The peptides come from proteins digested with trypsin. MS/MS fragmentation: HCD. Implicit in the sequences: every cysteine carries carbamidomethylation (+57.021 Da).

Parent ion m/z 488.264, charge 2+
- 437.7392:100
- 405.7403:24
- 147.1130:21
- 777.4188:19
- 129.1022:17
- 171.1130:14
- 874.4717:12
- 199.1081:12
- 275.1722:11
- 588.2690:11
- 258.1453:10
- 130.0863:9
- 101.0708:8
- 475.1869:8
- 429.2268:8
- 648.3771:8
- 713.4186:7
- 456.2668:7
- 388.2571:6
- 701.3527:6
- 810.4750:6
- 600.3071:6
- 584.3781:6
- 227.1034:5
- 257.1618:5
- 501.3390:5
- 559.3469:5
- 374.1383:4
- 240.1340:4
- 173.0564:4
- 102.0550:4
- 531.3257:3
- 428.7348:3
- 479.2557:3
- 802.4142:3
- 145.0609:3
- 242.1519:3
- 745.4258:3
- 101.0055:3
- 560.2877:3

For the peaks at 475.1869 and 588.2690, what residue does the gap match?
The match is leucine or isoleucine (L/I): gap 113.0821, residue mass 113.0841.

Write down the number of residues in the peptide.
A total of 8 residues.

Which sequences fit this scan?
TPEM[+15.9949]IIQK
Estimated confidence: 0.99

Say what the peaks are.
147.1130: y1; 275.1722: y2; 388.2571: y3; 501.3390: y4; 648.3771: y5; 777.4188: y6; 874.4717: y7; 437.7392: y7^2; 199.1081: b2; 475.1869: b4; 588.2690: b5; 701.3527: b6; 129.1022: y1-H2O; 130.0863: y1-NH3; 257.1618: y2-H2O; 258.1453: y2-NH3; 584.3781: y5-CH4SO; 713.4186: y6-CH4SO; 810.4750: y7-CH4SO; 405.7403: y7-CH4SO^2; 428.7348: y7-H2O^2; 429.2268: y7-NH3^2; 171.1130: a2; 456.2668: parent-CH4SO^2; 479.2557: parent-H2O^2; 227.1034: PE internal; 242.1519: IQ internal; 374.1383: PEM[+15.9949] internal; 600.3071: PEM[+15.9949]II internal; 101.0708: immonium Q; 102.0550: immonium E

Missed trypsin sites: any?
There are none.